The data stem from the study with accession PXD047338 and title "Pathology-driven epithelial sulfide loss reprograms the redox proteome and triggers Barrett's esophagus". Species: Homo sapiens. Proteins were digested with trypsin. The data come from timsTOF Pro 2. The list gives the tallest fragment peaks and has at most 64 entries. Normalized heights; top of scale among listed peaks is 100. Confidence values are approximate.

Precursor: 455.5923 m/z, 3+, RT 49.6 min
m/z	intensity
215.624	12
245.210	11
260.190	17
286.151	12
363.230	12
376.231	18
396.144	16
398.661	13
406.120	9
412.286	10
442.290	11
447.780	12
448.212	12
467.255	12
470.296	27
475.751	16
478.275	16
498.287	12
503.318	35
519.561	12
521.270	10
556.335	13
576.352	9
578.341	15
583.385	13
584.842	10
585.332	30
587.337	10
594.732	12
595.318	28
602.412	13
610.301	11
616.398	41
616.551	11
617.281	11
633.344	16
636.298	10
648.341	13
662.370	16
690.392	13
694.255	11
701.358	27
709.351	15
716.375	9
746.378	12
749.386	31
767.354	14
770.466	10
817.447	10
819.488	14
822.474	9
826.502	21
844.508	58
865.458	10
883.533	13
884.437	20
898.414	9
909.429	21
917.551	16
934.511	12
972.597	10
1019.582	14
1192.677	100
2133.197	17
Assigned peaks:
- 503.32: y(4)
- 616.40: y(5) +I
- 844.51: y(7) +DL
- 972.60: y(8) +K
- 1192.68: y(10) +YG
- 521.27: b(5)
- 636.30: b(6) +D
- 749.39: b(7) +L
- 826.50: y(7)-18
- 470.30: internal-KDLI
Ranking:
* TAYGKDLIKDLK	confident, 99%
Calculated monoisotopic mass: 1363.7711 Da; Backbone bonds with an ion: 6 of 11; Residues whose order the peaks leave open: T1-A2, Y3-G4, K9-K12